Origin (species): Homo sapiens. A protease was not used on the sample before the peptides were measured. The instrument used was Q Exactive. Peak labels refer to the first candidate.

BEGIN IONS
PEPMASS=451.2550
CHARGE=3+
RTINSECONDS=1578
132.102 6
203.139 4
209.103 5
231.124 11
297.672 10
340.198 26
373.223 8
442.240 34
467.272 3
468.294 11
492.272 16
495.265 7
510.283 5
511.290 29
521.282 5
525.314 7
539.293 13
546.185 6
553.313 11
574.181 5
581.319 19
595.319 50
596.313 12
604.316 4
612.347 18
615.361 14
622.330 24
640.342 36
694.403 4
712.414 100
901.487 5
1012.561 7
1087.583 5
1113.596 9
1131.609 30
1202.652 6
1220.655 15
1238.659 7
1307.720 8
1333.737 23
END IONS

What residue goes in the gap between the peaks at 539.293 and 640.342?
It works out to 101.049, which fits threonine (T) (residue mass 101.048).

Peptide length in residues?
A total of 12 residues.

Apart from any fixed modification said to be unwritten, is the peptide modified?
No reportable modification.

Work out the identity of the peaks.
712.414,y6
640.342,b6
442.240,b4
1131.609,b10-H2O
340.198,y3
622.330,b6-H2O
581.319,int. PFKHA
612.347,a6
1220.655,b11
615.361,y5
539.293,b5
553.313,int. PRTPT
468.294,y4
373.223,int. PFK
1012.561,b9
1202.652,b11-H2O
132.102,y1
209.103,int. HA
510.283,int. PFKH
521.282,b5-H2O
203.139,y2

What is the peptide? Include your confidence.
SPRTPTPFKHAL (near certain)

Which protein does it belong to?
Transcriptional activator Myb (MYB, P10242), residues 463 to 474.

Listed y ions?
y1, y2, y3, y4, y5 and y6.

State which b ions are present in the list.
b4, b5, b6, b9 and b11.

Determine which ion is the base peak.
That's y6 at m/z 712.414, in other words the last 6 residues (PFKHAL), charge 1+.